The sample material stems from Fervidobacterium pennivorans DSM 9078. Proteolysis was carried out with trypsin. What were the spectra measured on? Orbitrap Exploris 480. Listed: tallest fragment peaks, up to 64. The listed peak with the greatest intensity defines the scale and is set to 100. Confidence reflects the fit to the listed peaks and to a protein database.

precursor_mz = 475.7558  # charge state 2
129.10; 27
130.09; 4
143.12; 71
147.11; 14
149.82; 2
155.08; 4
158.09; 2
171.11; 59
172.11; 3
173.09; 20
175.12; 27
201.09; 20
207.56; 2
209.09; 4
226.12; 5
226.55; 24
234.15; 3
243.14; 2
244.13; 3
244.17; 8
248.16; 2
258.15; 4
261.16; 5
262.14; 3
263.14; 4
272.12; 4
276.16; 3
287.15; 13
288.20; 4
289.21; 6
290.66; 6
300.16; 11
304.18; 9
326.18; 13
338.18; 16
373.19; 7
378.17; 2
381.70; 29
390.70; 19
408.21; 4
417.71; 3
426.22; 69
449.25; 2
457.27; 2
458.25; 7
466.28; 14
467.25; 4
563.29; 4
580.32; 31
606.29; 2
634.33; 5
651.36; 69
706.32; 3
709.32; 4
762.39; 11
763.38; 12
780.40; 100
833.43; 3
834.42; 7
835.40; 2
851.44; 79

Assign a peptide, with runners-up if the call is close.
VAEANKYR
Posterior probability: 0.99

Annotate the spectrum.
143.12 = a2 | 158.09 = y1-NH3 | 171.11 = b2 | 172.11 = b2 M+1 | 173.09 = int. AE-CO | 175.12 = y1 | 201.09 = int. AE | 243.14 = int. NK | 272.12 = int. AEA | 290.66 = y4^2+ | 300.16 = b3 | 326.18 = y5^2+ | 338.18 = y2 | 381.70 = y6-H2O^2+ | 390.70 = y6^2+ | 426.22 = y7^2+ | 449.25 = y3-NH3 | 466.28 = y3 | 467.25 = prec-NH3^2+ | 563.29 = y4-NH3 | 580.32 = y4 | 634.33 = y5-NH3 | 651.36 = y5 | 762.39 = y6-H2O | 780.40 = y6 | 833.43 = y7-H2O | 851.44 = y7